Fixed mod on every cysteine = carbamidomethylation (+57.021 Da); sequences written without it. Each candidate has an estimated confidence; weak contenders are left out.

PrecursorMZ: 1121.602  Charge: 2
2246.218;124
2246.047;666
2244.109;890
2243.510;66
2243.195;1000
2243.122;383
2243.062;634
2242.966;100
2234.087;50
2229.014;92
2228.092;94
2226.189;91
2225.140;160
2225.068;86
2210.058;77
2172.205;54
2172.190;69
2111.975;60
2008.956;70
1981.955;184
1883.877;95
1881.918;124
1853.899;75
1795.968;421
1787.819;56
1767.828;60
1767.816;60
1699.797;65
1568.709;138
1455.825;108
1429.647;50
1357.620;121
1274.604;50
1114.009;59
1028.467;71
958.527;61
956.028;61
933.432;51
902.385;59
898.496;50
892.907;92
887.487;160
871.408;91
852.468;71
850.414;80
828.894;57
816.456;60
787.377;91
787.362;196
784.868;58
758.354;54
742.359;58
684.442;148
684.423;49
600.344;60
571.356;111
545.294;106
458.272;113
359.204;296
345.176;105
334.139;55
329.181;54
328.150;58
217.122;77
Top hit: AFN(+0.98)LPN(+0.98)GAPYNLQGVIIVPSR, 85%; or none of these, 15%
Mods: deamidation on N3 and deamidation on N6
Chemical formula: C103H160N26O30
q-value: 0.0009
Taxon: Chryseobacterium nematophagum
Measured neutral mass: 2241.189 Da
Assignments: [(334.139, "b3"), (359.204, "y3"), (458.272, "y4"), (571.356, "y5"), (684.442, "y6"), (787.362, "b8"), (898.496, "y17++"), (1274.604, "b12"), (1455.825, "y13"), (1795.968, "y17")]

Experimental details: Sample from Chryseobacterium nematophagum. Sample conditions: material: culture supernatant (secreted proteins); time: overnight culture; extract: TCA precipitation. The enzyme used for digestion was trypsin. The mass spectrometer used for acquisition was timsTOF HT.